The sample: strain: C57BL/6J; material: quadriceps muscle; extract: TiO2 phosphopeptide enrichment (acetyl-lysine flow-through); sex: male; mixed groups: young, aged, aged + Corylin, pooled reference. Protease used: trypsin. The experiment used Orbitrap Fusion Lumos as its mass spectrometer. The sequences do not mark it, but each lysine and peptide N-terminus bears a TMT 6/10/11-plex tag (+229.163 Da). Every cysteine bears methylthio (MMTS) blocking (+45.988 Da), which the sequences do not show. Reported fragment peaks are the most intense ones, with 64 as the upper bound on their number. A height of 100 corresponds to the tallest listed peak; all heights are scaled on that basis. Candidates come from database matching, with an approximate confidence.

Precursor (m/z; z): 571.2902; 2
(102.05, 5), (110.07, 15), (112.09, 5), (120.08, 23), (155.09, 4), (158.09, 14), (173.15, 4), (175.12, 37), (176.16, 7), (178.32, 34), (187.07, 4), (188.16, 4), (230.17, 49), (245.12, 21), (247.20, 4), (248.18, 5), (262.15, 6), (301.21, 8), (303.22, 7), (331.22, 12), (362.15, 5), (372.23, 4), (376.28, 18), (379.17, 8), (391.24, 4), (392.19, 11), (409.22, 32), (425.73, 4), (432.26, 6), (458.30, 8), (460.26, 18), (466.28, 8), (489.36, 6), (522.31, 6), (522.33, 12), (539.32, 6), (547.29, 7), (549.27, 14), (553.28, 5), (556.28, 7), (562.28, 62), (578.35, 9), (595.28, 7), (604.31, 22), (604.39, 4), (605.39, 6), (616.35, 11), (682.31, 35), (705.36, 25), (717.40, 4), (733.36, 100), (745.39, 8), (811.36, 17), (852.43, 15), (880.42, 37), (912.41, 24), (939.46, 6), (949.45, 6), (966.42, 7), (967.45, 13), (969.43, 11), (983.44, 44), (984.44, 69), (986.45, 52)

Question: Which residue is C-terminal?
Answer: Arginine, written R.

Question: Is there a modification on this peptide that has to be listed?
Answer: No reportable modification.

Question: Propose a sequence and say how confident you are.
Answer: TESGEFSR
Confidence: 99%

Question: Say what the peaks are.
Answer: 102.05: E immonium; 112.09: R-17 immonium; 120.08: F immonium; 158.09: y1-17; 175.12: y1; 187.07: internal GE; 230.17: tag ion; 245.12: y2-17; 262.15: y2; 303.22: a1; 331.22: b1; 392.19: y3-17; 409.22: y3; 432.26: a2; 460.26: b2; 547.29: b3; 562.28: p-18(2+); 595.28: y5; 604.31: b4; 682.31: y6; 705.36: a5; 733.36: b5; 811.36: y7; 852.43: a6; 880.42: b6; 939.46: a7; 949.45: b7-18; 967.45: b7

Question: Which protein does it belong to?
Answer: Myosin-2 (Myh2, G3UW82), residues 1289 to 1296 (shared; other genes: 1).

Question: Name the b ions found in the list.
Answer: b1, b2, b3, b4, b5, b6 and b7.

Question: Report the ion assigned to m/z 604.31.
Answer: Ion b4 is the peak at m/z 604.31: the first 4 residues (TESG), charge 1+.